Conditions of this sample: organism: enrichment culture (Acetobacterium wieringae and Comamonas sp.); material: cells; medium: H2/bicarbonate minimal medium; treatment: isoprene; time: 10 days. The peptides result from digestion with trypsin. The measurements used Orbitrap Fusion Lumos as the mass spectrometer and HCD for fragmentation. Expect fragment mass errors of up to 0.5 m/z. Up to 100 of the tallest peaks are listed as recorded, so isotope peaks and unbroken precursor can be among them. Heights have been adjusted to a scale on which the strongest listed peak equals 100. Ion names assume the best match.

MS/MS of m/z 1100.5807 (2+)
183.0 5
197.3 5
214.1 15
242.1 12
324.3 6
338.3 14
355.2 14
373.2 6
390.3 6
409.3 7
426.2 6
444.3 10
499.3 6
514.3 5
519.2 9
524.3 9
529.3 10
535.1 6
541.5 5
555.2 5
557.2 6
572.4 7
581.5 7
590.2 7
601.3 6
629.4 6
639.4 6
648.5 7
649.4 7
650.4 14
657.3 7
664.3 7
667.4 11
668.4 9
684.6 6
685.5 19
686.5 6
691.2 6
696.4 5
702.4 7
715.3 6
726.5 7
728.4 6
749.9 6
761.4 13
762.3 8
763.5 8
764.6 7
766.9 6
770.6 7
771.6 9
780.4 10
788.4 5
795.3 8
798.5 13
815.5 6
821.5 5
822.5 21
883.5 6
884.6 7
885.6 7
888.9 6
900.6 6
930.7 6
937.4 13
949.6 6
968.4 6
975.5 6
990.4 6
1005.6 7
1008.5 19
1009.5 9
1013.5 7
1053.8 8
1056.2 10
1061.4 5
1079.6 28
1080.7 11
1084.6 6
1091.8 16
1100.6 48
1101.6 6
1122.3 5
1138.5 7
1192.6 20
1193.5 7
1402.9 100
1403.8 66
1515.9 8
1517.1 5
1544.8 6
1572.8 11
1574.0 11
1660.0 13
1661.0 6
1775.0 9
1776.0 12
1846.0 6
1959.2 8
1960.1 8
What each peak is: {"390.3": "y4", "519.2": "y5", "590.2": "y6", "822.5": "y8", "937.4": "y9", "1079.6": "y11", "1192.6": "y12", "1402.9": "y14", "1515.9": "y15", "1572.8": "y16", "1660.0": "y17", "1775.0": "y18", "1846.0": "y19", "242.1": "b2", "355.2": "b3", "426.2": "b4", "541.5": "b5", "685.5": "b7", "798.5": "b8", "373.2": "y4-NH3", "572.4": "y6-H2O", "1061.4": "y11-H2O", "338.3": "b3-NH3", "409.3": "b4-NH3", "524.3": "b5-NH3", "667.4": "b7-H2O", "780.4": "b8-H2O", "214.1": "a2", "657.3": "a7", "770.6": "a8", "1008.5": "y10 or b10", "1091.8": "precursor-H2O^2", "686.5": "b7 13C", "1080.7": "y11 13C", "1193.5": "y12 13C", "1403.8": "y14 13C", "1517.1": "y15 13C", "1574.0": "y16 13C", "1661.0": "y17 13C"}
Hits:
1. QILADSGLPIIAADTMAEAATK [0.99]
Molecular formula: C95H162N24O33S
Monoisotopic mass: 2199.1457 Da
Precursor mass error: +0.5 ppm
Intensity explained: 55%
Bond coverage: 14 of 21
Order not fixed by the main ion series: Q1-I2, P9-I10, T15-M16, A19-K22